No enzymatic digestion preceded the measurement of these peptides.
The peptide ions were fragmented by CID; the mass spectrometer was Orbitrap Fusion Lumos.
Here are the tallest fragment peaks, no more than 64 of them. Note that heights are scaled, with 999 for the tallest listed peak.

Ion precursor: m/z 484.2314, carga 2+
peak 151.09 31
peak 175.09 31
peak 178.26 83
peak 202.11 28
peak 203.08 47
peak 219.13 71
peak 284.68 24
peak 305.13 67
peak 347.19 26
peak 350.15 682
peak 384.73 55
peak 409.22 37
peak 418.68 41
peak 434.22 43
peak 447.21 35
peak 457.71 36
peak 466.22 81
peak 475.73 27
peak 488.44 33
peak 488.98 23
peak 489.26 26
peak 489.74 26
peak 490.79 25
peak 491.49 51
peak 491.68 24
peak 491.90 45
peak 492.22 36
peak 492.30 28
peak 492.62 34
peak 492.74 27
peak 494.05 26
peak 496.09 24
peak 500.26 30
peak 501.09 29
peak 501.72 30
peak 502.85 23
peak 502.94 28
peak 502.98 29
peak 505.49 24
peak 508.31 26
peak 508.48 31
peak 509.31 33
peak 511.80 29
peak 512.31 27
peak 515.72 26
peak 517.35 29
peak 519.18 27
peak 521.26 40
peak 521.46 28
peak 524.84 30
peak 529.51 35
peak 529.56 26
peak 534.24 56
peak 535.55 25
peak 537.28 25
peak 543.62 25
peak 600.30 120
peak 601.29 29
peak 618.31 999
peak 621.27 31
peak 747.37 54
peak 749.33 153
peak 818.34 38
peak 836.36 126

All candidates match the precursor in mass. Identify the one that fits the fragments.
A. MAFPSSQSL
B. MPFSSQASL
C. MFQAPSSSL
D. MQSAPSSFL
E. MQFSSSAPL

(A)
The number of matched b and y ions is 12 for A, 3 for B, 3 for C, 1 for D and 1 for E.

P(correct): 99%
Annotation: 618.31 -> y6 | 350.15 -> b3 | 749.33 -> b7 | 836.36 -> b8 | 600.30 -> y6-18 | 219.13 -> y2 | 534.24 -> b5 | 747.37 -> y7-18 | 203.08 -> b2 | 434.22 -> y4 | 521.26 -> y5 | 818.34 -> b8-18 | 447.21 -> b4 | 175.09 -> a2 | 621.27 -> b6 | 347.19 -> y3